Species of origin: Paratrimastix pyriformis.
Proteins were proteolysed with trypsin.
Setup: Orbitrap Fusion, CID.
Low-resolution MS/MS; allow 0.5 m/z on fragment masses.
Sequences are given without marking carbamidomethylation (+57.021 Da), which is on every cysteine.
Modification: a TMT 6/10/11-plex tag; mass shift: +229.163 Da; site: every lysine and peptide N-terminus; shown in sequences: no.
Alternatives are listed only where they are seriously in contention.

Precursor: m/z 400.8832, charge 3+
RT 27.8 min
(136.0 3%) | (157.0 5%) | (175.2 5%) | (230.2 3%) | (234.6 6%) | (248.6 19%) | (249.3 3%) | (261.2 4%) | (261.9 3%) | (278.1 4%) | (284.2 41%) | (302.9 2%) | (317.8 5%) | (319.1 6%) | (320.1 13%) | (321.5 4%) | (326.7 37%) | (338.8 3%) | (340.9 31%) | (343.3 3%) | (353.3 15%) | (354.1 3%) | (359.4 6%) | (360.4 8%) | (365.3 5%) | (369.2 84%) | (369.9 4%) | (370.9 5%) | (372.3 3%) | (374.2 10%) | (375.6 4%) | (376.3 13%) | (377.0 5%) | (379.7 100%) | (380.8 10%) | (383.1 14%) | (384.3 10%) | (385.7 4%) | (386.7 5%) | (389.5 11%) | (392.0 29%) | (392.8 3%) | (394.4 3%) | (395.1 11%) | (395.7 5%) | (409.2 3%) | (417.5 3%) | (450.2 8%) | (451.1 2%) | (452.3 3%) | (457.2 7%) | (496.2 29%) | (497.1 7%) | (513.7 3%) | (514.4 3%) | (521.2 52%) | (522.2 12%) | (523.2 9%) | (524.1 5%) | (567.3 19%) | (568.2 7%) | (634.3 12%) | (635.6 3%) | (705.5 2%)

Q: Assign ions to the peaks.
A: 450.2 [y3]; 521.2 [y4]; 261.2 [y4++]; 634.3 [y5]; 317.8 [y5++]; 353.3 [y6++]; 496.2 [b2]; 248.6 [b2++]; 567.3 [b3]; 284.2 [b3++]; 340.9 [b4++]; 376.3 [b5++]; 513.7 [b7++]; 157.0 [y1-H2O]; 395.1 [precursor-H2O+++]; 451.1 [y3 iso1]; 497.1 [b2 iso1]; 522.2 [y4 iso1]; 568.2 [b3 iso1]

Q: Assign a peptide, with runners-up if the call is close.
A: EHAIAM(ox)QR
Probability: 0.99